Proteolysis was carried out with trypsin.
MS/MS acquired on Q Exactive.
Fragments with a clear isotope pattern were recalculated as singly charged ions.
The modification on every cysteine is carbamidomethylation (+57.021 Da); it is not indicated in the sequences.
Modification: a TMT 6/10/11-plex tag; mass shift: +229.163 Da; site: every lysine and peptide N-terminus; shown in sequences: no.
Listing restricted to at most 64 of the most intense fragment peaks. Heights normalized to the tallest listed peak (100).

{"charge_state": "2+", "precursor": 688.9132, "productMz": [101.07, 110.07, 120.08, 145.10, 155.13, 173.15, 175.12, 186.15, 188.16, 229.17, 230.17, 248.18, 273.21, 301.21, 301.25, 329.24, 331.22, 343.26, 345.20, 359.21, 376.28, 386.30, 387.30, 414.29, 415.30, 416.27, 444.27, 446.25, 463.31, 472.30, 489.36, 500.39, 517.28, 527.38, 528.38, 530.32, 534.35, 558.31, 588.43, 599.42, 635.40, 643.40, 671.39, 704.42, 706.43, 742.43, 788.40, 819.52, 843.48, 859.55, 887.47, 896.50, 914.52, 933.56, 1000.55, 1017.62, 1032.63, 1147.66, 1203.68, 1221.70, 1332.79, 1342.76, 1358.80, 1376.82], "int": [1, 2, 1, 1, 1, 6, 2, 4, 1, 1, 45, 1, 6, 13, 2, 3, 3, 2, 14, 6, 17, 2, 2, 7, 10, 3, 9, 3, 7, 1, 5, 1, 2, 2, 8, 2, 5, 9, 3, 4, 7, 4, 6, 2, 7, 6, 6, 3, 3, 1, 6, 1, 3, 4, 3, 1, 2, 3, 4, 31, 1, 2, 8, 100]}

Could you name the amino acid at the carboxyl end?
It is lysine (K).

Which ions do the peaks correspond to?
{"230.17": "intact tag", "345.20": "b1", "376.28": "y1", "416.27": "a2", "444.27": "b2", "463.31": "y2", "530.32": "a3", "534.35": "y3", "558.31": "b3", "635.40": "y4", "643.40": "a4", "671.39": "b4", "706.43": "y5", "742.43": "b5", "819.52": "y6", "843.48": "b6", "896.50": "b7-H2O", "914.52": "b7", "933.56": "y7", "1032.63": "y8", "1376.82": "p"}

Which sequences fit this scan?
DVNLATASK - 99%

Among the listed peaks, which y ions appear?
y1, y2, y3, y4, y5, y6, y7 and y8.

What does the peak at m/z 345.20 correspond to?
Identity of m/z 345.20: b1 - the first residue (D), charge 1+.

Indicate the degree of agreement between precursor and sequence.
Using the theoretical m/z of 688.9111, one obtains an error of +3.0 ppm.

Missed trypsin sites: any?
Zero.